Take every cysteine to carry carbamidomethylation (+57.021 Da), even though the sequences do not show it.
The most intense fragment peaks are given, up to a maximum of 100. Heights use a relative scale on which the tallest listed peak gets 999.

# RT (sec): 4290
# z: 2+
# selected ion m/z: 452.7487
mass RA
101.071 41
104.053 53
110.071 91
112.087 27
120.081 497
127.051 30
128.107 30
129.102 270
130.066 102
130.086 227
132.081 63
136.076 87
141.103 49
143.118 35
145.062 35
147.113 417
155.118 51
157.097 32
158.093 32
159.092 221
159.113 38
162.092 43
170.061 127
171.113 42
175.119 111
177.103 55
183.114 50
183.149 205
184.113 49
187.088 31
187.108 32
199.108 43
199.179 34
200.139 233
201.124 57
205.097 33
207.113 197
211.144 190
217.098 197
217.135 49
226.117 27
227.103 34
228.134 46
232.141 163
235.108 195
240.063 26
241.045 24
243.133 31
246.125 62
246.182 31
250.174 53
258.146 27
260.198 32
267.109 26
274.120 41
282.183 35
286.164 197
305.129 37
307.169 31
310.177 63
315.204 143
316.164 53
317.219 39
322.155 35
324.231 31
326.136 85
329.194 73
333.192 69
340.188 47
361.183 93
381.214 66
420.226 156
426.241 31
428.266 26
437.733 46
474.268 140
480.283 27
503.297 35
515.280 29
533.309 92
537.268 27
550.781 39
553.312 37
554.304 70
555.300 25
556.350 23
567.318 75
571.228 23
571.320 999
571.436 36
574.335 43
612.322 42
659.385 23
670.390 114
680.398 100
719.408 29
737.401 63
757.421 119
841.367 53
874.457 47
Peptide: FSVPLEGR
Certainty: firm
Next best: -
Chemical formula: C41H65N11O12
Mass error: +1.6 ppm
Explained intensity: 37%
Observed mass: 903.483 Da
Order not shown by the fragments: none
Assigned peaks:
y1: 175.119
y2: 232.141
y3: 361.183
y4: 474.268
y5: 571.320
y5²⁺: 286.164
y6: 670.390
y7: 757.421
b2: 235.108
y1-NH3: 158.093
y5-H2O: 553.312
b2-H2O: 217.098
b3-H2O: 316.164
a2: 207.113
int PLE: 340.188
imm R-NH3: 112.087
imm F: 120.081

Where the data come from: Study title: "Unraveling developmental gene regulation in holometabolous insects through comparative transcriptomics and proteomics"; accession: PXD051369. The sample was sourced from Bombyx mori. Recorded for this sample: material: whole animal; time: egg, freshly laid (white); stage: egg. Enzyme used for proteolysis: trypsin. Acquired on Orbitrap Exploris 480 with HCD.